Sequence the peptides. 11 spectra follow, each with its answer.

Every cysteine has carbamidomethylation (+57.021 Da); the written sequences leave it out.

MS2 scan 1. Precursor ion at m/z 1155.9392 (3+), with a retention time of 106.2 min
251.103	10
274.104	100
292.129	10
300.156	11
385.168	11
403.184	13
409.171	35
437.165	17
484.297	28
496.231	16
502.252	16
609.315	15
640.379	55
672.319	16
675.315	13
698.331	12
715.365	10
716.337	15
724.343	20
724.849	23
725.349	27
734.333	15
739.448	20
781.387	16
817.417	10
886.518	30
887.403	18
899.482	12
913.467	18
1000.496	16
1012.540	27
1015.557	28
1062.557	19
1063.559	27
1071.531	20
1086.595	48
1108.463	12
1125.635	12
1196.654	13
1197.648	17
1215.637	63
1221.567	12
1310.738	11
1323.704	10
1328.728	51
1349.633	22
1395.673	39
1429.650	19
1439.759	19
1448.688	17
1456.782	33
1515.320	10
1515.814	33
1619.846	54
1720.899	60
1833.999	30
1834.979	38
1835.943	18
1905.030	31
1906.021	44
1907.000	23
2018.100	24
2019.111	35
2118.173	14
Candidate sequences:
* TGDYPSLSATDIQVLALTYQLEAEFVGVSHLK (99%)
Formula: C157H245N37O51; Cleavages seen: 19 of 31; Protein match: RNA-binding protein NOB1 (NOB1, Q9ULX3); Neutral mass: 3464.796 Da
Peak identities: 274.104 b3, 292.129 int(YQ), 409.171 a4, 437.165 b4, 484.297 y4, 640.379 y6, 716.337 b7-H2O, 734.333 b7, 739.448 y7, 886.518 y8, 1015.557 y9, 1086.595 y10, 1215.637 y11, 1221.567 b12, 1328.728 y12, 1349.633 b13, 1439.759 y13-NH3, 1448.688 b14, 1456.782 y13, 1515.320 y28++, 1515.814 y28++ isotope, 1619.846 y14, 1720.899 y15, 1833.999 y16, 1905.030 y17, 1906.021 y17 isotope, 2018.100 y18, 2019.111 y18 isotope

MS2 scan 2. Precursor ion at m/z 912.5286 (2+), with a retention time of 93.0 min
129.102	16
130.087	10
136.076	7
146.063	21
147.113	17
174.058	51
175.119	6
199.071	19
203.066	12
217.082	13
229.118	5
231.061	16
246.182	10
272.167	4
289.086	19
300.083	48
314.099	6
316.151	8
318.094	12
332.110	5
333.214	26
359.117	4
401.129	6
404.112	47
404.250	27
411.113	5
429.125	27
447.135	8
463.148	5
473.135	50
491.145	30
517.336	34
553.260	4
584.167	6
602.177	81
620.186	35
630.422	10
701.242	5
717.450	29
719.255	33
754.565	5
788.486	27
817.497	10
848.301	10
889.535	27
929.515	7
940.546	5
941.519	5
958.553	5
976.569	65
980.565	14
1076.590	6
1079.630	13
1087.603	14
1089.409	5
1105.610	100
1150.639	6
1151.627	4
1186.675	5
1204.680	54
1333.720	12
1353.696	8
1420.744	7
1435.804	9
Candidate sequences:
* LFKDQLVYPLLAFTR (90%)
Formula: C89H138N20O21; Cleavages seen: 5 of 14; Protein match: F-box only protein 7 (FBXO7, Q9Y3I1); Neutral mass: 1823.043 Da
Peak identities: 136.076 imm. Y, 175.119 y1, 817.497 y7, 980.565 y8, 1079.630 y9, 1435.804 y12

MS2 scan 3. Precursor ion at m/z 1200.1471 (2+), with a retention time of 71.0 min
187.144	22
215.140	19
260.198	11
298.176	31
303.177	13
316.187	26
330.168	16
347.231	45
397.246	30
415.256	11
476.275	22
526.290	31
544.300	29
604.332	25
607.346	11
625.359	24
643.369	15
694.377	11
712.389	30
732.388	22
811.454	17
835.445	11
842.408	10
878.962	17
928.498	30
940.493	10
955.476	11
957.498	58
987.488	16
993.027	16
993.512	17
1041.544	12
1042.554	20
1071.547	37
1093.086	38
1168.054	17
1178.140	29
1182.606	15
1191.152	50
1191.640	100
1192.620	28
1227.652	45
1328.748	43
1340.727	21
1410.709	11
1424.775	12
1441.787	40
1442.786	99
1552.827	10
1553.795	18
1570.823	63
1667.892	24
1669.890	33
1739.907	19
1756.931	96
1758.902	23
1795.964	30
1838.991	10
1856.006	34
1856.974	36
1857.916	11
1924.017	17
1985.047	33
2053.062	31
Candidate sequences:
* TLTVEVSVETIRNPQQQESLK (99%)
Formula: C102H175N29O37; Cleavages seen: 17 of 20; Protein match: BAG family molecular chaperone regulator 2 (BAG2, O95816); Neutral mass: 2398.280 Da
Peak identities: 187.144 a2, 215.140 b2, 260.198 y2, 298.176 b3-H2O, 316.187 b3, 330.168 int(TVE), 347.231 y3, 397.246 b4-H2O, 415.256 b4, 476.275 y4, 526.290 b5-H2O, 544.300 b5, 604.332 y5, 625.359 b6-H2O, 643.369 b6, 712.389 b7-H2O, 732.388 y6, 811.454 b8-H2O, 835.445 y14++, 878.962 y15++, 928.498 y16++, 940.493 b9-H2O, 957.498 y8, 993.027 y17++, 1041.544 b10-H2O, 1042.554 y18++, 1071.547 y9, 1093.086 y19++, 1191.152 prec-H2O++, 1191.640 prec-NH3++, 1227.652 y10, 1328.748 b12, 1340.727 y11, 1424.775 b13-H2O, 1441.787 y12, 1442.786 b13, 1552.827 y13-H2O, 1553.795 y13-NH3, 1570.823 y13, 1667.892 b15, 1669.890 y14, 1739.907 y15-NH3, 1756.931 y15, 1795.964 b16, 1838.991 y16-NH3, 1856.006 y16, 1924.017 b17, 1985.047 y17, 2053.062 b18

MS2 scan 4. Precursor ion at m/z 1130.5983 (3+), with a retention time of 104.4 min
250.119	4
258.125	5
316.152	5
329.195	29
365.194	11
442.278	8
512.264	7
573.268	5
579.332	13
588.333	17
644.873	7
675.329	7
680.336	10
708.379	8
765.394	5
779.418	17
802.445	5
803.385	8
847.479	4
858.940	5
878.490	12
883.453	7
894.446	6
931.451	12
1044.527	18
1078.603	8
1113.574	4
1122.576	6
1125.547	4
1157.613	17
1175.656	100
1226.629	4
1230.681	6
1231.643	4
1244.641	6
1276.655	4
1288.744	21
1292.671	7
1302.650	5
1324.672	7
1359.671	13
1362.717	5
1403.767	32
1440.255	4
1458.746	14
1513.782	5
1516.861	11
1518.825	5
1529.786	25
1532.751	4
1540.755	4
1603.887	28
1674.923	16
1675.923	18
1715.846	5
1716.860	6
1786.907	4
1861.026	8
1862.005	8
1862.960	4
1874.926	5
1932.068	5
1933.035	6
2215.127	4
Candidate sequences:
* VQHFYQQLLSDVAWASLDLPSLVAEHLPGR (99%)
Formula: C156H237N41O44; Cleavages seen: 24 of 29; Protein match: Germinal-center associated nuclear protein (MCM3AP, O60318); Neutral mass: 3388.773 Da
Peak identities: 258.125 int(AW), 316.152 int(LSD), 329.195 y3, 365.194 b3, 442.278 y4, 512.264 b4, 579.332 y5, 588.333 y11++, 644.873 y12++, 675.329 b5, 680.336 b11++, 708.379 y6, 765.394 b13++, 779.418 y7, 802.445 y15++, 803.385 b6, 878.490 y8, 931.451 b7, 1044.527 b8, 1078.603 y10, 1157.613 b9, 1175.656 y11, 1226.629 b10-H2O, 1244.641 b10, 1288.744 y12, 1359.671 b11, 1403.767 y13, 1458.746 b12, 1516.861 y14, 1529.786 b13, 1603.887 y15, 1674.923 y16, 1675.923 y16 isotope, 1715.846 b14, 1716.860 b14 isotope, 1786.907 b15, 2215.127 b19

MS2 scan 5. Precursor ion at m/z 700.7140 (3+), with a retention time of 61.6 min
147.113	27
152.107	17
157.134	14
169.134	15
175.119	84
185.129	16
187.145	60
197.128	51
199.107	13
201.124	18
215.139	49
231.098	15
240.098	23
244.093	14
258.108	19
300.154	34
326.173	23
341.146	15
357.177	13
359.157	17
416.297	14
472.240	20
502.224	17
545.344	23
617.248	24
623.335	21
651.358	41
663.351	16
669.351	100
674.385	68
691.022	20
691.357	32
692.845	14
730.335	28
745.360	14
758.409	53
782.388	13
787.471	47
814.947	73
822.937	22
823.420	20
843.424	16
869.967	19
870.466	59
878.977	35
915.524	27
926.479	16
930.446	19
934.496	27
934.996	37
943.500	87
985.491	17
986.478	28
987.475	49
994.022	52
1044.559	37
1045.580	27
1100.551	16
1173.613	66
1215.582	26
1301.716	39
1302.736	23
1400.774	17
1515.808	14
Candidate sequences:
* LTEQLDVKEEQIEELKR (99%)
Formula: C90H154N24O33; Cleavages seen: 15 of 16; Protein match: Thyroid receptor-interacting protein 11 (TRIP11, Q15643); Neutral mass: 2099.120 Da
Peak identities: 175.119 y1, 187.145 a2, 197.128 b2-H2O, 215.139 b2, 231.098 int(TE), 240.098 int(EQ-H2O), 258.108 int(EQ), 326.173 b3-H2O, 341.146 int(TEQ-H2O), 357.177 int(QLD), 359.157 int(TEQ), 416.297 y3, 472.240 b4, 545.344 y4, 651.358 y10++, 674.385 y5, 758.409 y12++, 782.388 b7-NH3, 787.471 y6, 814.947 y13++, 869.967 y14-H2O++, 870.466 y14-NH3++, 878.977 y14++, 915.524 y7, 934.496 y15-H2O++, 934.996 y15-NH3++, 943.500 y15++, 994.022 y16++, 1044.559 y8, 1173.613 y9, 1301.716 y10, 1400.774 y11, 1515.808 y12

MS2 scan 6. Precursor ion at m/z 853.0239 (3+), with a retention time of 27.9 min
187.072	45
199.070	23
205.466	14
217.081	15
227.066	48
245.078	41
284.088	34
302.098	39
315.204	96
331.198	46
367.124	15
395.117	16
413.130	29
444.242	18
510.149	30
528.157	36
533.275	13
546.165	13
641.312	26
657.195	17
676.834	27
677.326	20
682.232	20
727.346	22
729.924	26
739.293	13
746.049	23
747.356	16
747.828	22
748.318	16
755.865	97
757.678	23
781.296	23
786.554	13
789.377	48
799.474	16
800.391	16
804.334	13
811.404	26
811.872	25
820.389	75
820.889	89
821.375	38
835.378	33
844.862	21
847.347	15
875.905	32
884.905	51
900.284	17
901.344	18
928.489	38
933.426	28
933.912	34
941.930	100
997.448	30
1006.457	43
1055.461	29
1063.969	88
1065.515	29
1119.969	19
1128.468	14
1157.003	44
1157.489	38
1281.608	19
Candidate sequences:
* EDGEDENEEGTASEHGGQNKEPAK (99%)
Formula: C100H153N31O48; Cleavages seen: 15 of 23; Protein match: Fanconi anemia group I protein (FANCI, Q9NVI1); Neutral mass: 2556.050 Da
Peak identities: 187.072 int(GE), 217.081 a2, 227.066 b2-H2O, 245.078 b2, 284.088 b3-H2O, 302.098 b3, 315.204 y3, 413.130 b4-H2O, 444.242 y4, 528.157 b5-H2O, 533.275 y10++, 546.165 b5, 641.312 y12++, 657.195 b6-H2O, 676.834 y13++, 727.346 y14++, 747.356 y15-NH3++, 755.865 y15++, 811.872 y16-NH3++, 820.389 y16++, 820.889 y16++ isotope, 847.347 prec-NH3+++, 875.905 y17-H2O++, 884.905 y17++, 900.284 b8-H2O, 928.489 y9, 933.426 y18-NH3++, 941.930 y18++, 997.448 y19-H2O++, 1006.457 y19++, 1055.461 y20-NH3++, 1063.969 y20++, 1119.969 y21-NH3++, 1128.468 y21++, 1157.003 y22++, 1281.608 y12

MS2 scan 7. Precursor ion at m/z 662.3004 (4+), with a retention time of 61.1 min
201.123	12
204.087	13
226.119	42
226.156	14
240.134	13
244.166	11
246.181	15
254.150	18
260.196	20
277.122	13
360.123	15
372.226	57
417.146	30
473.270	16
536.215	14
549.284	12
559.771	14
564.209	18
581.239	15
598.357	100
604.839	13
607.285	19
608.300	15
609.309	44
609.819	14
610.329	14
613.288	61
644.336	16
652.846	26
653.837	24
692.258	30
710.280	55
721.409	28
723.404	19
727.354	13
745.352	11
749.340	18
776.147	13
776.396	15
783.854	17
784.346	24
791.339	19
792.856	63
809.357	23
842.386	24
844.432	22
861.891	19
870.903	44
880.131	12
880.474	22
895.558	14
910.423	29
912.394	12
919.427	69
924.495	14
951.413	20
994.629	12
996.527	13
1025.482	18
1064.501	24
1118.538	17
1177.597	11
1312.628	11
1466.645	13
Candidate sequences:
* QTM[Oxidation]GFEVPGVSSEENGHSFHTPQK (99%)
Formula: C113H168N32O40S; Cleavages seen: 12 of 23; Protein match: HBS1-like protein (HBS1L, Q9Y450); Neutral mass: 2645.172 Da
Peak identities: 226.119 int(PQ), 254.150 int(VPG), 360.123 b3-NH3, 372.226 y3, 417.146 b4-NH3, 473.270 y4, 564.209 b5-NH3, 581.239 b5, 610.329 y5, 613.288 y17+++, 710.280 b6, 745.352 b7-CH4SO, 749.340 y13++, 783.854 y14-H2O++, 784.346 y14-NH3++, 791.339 b22+++, 792.856 y14++, 809.357 b7, 842.386 y15++, 844.432 y7, 861.891 y16-H2O++, 870.903 y16++, 910.423 y17-H2O++, 919.427 y17++

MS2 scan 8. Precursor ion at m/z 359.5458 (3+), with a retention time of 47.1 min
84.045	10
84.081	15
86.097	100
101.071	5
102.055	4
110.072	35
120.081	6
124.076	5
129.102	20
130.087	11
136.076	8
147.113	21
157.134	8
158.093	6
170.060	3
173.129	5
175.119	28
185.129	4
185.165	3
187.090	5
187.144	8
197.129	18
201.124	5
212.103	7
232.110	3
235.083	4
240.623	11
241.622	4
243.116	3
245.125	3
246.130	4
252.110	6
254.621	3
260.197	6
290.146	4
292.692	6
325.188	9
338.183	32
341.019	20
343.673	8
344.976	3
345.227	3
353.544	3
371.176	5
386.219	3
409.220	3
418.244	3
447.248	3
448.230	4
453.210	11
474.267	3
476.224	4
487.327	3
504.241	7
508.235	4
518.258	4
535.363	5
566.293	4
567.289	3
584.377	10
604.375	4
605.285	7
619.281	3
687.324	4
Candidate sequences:
* QLNHPNIIK (99%)
Formula: C48H81N15O13; Cleavages seen: 6 of 8; Protein match: Serine/threonine-protein kinase Nek6 (NEK6, Q9HC98); Neutral mass: 1075.616 Da
Peak identities: 84.045 imm. Q-NH3, 84.081 imm. K-NH3, 86.097 imm. L/I, 101.071 a1, 110.072 imm. H, 129.102 y1-H2O, 130.087 y1-NH3, 147.113 y1, 187.144 y3++, 212.103 int(PN), 252.110 int(NH), 260.197 y2, 292.692 y5++, 325.188 int(PNI), 338.183 b3-H2O, 343.673 b6-H2O++, 353.544 prec-H2O+++, 409.220 b7++, 418.244 y7++, 476.224 b4-NH3, 487.327 y4, 584.377 y5, 687.324 b6-NH3

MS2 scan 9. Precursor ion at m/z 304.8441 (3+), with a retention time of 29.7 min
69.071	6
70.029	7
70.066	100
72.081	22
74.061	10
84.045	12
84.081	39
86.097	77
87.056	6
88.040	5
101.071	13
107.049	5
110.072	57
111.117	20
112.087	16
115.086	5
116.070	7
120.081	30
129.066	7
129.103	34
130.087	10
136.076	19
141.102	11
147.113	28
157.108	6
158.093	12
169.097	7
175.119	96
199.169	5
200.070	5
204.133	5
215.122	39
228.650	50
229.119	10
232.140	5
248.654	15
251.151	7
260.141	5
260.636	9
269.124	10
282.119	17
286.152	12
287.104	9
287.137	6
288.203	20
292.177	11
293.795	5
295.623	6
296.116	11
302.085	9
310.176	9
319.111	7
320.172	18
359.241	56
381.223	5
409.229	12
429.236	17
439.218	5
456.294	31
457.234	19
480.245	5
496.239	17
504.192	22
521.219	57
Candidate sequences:
* RYHPALR (95%)
Formula: C41H65N15O9; Cleavages seen: 5 of 6; Protein match: Chondroitin sulfate synthase 2 (CHPF, Q8IZ52); Neutral mass: 911.510 Da
Peak identities: 70.066 imm. P, 86.097 imm. L/I, 110.072 imm. H, 112.087 imm. R-NH3, 136.076 imm. Y, 141.102 int(PA-CO), 157.108 y1-H2O, 158.093 y1-NH3, 169.097 int(PA), 175.119 y1, 228.650 y4++, 229.119 b3++, 288.203 y2, 292.177 a2, 320.172 b2, 359.241 y3, 429.236 a3, 439.218 b3-H2O, 456.294 y4, 457.234 b3

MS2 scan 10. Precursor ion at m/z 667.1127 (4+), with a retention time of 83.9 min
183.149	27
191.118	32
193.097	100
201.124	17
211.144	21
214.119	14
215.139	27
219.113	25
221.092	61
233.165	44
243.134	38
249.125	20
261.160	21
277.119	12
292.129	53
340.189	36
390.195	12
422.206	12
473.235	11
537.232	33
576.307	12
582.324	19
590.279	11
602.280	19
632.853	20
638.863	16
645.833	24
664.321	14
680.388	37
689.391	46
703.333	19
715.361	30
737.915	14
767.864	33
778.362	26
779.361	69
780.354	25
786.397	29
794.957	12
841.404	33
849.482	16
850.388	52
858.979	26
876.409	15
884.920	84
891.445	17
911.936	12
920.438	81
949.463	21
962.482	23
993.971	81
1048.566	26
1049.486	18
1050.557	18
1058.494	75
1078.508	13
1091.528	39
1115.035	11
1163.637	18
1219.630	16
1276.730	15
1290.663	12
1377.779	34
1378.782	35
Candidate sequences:
* VNVTHKEEIILTPIEVAIEDM[Oxidation]QK (99%)
Formula: C117H197N29O39S; Cleavages seen: 12 of 22; Protein match: Dedicator of cytokinesis protein 7 (DOCK7, Q96N67); Neutral mass: 2664.422 Da
Peak identities: 214.119 b2, 340.189 int(PIE), 422.206 y3, 473.235 y4-CH4SO, 537.232 y4, 582.324 b10++, 602.280 y5-CH4SO, 638.863 b11++, 680.388 b12-H2O++, 689.391 b12++, 715.361 y6-CH4SO, 737.915 b13++, 779.361 y6, 786.397 y7-CH4SO, 850.388 y7, 858.979 b15++, 920.438 b8-NH3, 949.463 y8, 1050.557 b9, 1078.508 y9, 1163.637 b10, 1276.730 b11, 1377.779 b12, 1378.782 b12 isotope

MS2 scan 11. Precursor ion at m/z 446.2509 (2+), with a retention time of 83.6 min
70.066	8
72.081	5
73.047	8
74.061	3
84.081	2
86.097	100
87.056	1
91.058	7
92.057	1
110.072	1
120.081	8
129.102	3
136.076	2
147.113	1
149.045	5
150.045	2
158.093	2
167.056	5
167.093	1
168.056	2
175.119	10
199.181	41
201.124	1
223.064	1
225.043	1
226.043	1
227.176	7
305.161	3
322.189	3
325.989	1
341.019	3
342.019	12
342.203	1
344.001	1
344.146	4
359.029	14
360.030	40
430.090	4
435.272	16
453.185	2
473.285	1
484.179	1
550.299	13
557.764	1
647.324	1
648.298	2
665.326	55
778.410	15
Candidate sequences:
* LLDDLFR (99%)
Formula: C41H66N10O12; Cleavages seen: 6 of 6; Protein match: Apoptotic chromatin condensation inducer in the nucleus (ACIN1, Q9UKV3); Neutral mass: 890.487 Da
Peak identities: 86.097 imm. L/I, 120.081 imm. F, 158.093 y1-NH3, 175.119 y1, 199.181 a2, 227.176 b2, 305.161 y2-NH3, 322.189 y2, 342.203 b3, 344.146 int(LDD), 435.272 y3, 550.299 y4, 648.298 y5-NH3, 665.326 y5, 778.410 y6

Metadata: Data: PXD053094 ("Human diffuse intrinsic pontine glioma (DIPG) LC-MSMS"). The sample was taken from Homo sapiens. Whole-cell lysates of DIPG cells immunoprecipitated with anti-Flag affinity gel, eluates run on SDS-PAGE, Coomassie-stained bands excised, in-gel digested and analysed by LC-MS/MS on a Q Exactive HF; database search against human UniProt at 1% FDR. Experimental condition: material: anti-Flag immunoprecipitate from whole-cell lysate; extract: Flag affinity pull-down, SDS-PAGE gel bands. The enzyme used for digestion was trypsin. Instrument = Q Exactive HF; fragmentation = HCD.